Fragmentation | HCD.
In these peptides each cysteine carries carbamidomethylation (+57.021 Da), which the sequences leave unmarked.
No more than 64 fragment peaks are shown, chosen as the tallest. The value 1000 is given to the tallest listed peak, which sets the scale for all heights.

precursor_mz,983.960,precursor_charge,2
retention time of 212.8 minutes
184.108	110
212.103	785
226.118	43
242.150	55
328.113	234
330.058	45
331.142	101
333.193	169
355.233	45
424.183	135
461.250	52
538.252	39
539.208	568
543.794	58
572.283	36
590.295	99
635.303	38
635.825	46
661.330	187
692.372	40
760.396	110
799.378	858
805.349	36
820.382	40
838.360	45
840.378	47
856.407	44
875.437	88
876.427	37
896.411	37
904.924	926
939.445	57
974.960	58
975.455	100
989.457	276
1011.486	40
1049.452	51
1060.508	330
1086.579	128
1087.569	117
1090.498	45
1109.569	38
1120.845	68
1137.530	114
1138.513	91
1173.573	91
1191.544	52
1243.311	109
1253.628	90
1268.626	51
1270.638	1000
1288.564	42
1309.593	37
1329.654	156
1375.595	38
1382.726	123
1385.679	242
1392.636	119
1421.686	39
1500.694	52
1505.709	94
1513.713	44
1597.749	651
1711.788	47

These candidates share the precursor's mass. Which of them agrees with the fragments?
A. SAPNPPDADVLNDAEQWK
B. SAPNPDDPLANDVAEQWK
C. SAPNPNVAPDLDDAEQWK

B.

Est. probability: 99%
Identified fragments:
y11: 1270.638
y16++: 904.924
y14++: 799.378
internal-PN: 212.103
y14: 1597.749
internal-PNPDD: 539.208
y9: 1060.508
y8: 989.457
y12: 1385.679
internal-PDD: 328.113
y5: 661.330
y2: 333.193
internal-PNPD: 424.183
internal-PN-CO: 184.108
y6: 760.396
prec-NH3++: 975.455
y4: 590.295
y10: 1173.573
y11-NH3: 1253.628
y7: 875.437
prec-H2O++: 974.960
y13: 1500.694
y3: 461.250
y15: 1711.788
y11++: 635.825
y15++: 856.407
b13-H2O: 1288.564
internal-PDDPL: 538.252
y16-NH3++: 896.411
y4-H2O: 572.283